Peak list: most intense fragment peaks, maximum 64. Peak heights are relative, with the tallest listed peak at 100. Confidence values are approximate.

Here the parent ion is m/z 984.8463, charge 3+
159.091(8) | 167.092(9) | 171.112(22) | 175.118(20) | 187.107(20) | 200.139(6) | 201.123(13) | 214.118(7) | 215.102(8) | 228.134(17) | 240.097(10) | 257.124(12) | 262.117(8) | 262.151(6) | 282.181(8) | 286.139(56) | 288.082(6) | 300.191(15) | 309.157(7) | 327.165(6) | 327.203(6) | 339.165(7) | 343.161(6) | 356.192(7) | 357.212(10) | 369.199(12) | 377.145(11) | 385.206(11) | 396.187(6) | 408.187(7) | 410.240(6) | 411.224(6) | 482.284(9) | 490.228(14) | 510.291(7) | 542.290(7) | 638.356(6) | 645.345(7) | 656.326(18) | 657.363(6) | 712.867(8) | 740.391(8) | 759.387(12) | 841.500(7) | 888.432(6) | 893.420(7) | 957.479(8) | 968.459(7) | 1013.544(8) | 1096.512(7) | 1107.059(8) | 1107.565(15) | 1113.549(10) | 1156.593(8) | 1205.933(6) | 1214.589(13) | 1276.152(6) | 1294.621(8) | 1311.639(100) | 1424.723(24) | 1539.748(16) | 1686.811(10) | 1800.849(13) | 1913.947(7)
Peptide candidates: {"GIDVQQVSLVINFDLPTQPENYLH[Carbamidomethyl]R": "good, 90%"}
Calculated mass: 2951.5141 Da | Error: +1.0 ppm | Intensity explained: 82% | Bonds covered: 19 of 24 | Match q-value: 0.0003
Peak identities:
171.112 → b2
175.118 → y1
187.107 → int. VS
200.139 → int. VQ-CO
201.123 → int. SL
215.102 → int. DV
228.134 → int. VQ
257.124 → int. QQ
262.117 → int. NF
282.181 → int. VSL-H2O
286.139 → b3
300.191 → int. VSL
309.157 → int. PTQ-H2O
327.165 → int. PTQ
327.203 → int. VIN
343.161 → int. DVQ
356.192 → int. VQQ
357.212 → a4
369.199 → y2
377.145 → int. NFD
385.206 → b4
482.284 → y3
490.228 → int. INFD
645.345 → y4
656.326 → y10(2+)
712.867 → y11(2+)
740.391 → b7
759.387 → y5
888.432 → y6
957.479 → y15(2+)
968.459 → y7-NH3
1096.512 → y8-NH3
1107.059 → y18(2+)
1107.565 → y18(2+) iso1
1113.549 → y8
1156.593 → y19(2+)
1214.589 → y9
1276.152 → y21-NH3(2+)
1294.621 → y10-NH3
1311.639 → y10
1424.723 → y11
1539.748 → y12
1686.811 → y13
1800.849 → y14
1913.947 → y15

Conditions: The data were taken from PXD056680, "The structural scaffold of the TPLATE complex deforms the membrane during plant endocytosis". Taxonomy: Arabidopsis thaliana. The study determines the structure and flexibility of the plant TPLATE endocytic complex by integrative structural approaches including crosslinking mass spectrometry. The proteins were cleaved with trypsin.